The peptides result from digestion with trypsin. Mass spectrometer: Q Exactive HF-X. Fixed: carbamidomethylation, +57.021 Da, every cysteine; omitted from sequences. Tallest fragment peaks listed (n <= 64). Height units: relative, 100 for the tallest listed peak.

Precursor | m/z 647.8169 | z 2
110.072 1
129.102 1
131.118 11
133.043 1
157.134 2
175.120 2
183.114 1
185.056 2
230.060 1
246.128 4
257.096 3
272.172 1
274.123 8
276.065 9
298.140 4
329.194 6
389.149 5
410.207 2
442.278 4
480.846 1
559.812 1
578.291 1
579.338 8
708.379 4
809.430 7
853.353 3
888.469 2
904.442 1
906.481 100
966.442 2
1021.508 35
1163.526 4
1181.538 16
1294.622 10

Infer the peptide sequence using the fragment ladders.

Converting the precursor at m/z 647.8169 (2+) to neutral mass gives 1293.619 Da.

With water plus a proton (19.018) as the starting point, the y ladder from the C-terminus reads:
y1 175.120: +156.102 = R
y2 272.172: +97.052 = P
y3 329.194: +57.022 = G
y4 442.278: +113.084 = L/I
y5 579.338: +137.060 = H
y6 708.379: +129.041 = E
y7 809.430: +101.051 = T
y8 906.481: +97.051 = P
y9 1021.508: +115.027 = D
y10 1181.538: +160.030 = C(+57.02)
From the last y ion to the intact peptide (MH+): 113.09 = L/I

b ladder from the N-terminus, baseline proton = 1.007:
b2 274.123: +273.116 = perhaps C(+57.02) + L/I, or S + W (order unknown)
b3 389.149: +115.026 = D
b(n) 853.353: +464.204 = an unassigned stretch
b(n) 966.442: +113.089 = L/I
Subtract the last b ion from the whole peptide (MH+, less water): 310.17 = an unassigned stretch

Match = LCDPTEHLGPR, mass (calc.) = 1293.614 Da. Note that the steps do not separate L from I.

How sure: 0.99
Interpreted peaks:
110.072  Imm-H
133.043  Imm-C(cam)
175.120  y1
246.128  a2
272.172  y2
274.123  b2
276.065  int. CD
329.194  y3
389.149  b3
442.278  y4
578.291  int. PTEHL
579.338  y5
708.379  y6
809.430  y7
853.353  b7
888.469  y8-H2O
906.481  y8
966.442  b8
1021.508  y9
1163.526  y10-H2O
1181.538  y10
1294.622  precursor